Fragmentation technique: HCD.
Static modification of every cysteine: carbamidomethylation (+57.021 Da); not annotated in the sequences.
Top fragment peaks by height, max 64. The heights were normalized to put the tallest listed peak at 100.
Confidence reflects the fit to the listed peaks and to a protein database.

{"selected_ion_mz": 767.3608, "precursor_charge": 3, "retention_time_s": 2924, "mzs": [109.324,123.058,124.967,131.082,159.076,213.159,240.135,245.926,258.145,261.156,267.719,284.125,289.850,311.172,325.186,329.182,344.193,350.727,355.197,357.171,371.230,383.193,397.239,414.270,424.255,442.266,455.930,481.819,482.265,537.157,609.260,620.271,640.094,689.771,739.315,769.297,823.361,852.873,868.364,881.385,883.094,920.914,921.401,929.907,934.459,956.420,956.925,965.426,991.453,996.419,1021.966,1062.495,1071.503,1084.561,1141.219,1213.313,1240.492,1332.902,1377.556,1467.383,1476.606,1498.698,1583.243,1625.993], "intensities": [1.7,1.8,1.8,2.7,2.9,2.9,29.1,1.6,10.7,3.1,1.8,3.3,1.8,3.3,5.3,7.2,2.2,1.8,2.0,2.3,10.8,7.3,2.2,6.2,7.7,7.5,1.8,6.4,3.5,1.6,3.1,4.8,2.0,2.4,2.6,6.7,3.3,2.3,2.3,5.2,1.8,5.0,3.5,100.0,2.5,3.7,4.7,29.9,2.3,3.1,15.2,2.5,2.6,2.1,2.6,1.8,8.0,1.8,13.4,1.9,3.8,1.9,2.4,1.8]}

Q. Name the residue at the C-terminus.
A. K, lysine.

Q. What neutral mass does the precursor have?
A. Applying (m/z − 1.00728) × 3 yields 2299.061 Da.

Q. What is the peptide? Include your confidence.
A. GTVLAPGEVVHDEGAVCSCTGGK - very high

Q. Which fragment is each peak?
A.
131.082	y3(2+)
159.076	b2
213.159	internal VL
240.135	b3-H2O
258.145	b3
261.156	y3
284.125	internal PGE
344.193	y4-H2O
371.230	b4
383.193	internal PGEV
414.270	a5
424.255	b5-H2O
442.266	b5
609.260	y6
769.297	y7
852.873	y16(2+)
868.364	y8
881.385	y17(2+)
920.914	y18-H2O(2+)
921.401	y9-H2O
929.907	y18(2+)
956.420	y19-H2O(2+)
956.925	y19-H2O(2+) isotope
965.426	y19(2+)
996.419	y10
1021.966	y20(2+)
1062.495	y21-H2O(2+)
1071.503	y21(2+)
1240.492	y12
1377.556	y13
1476.606	y14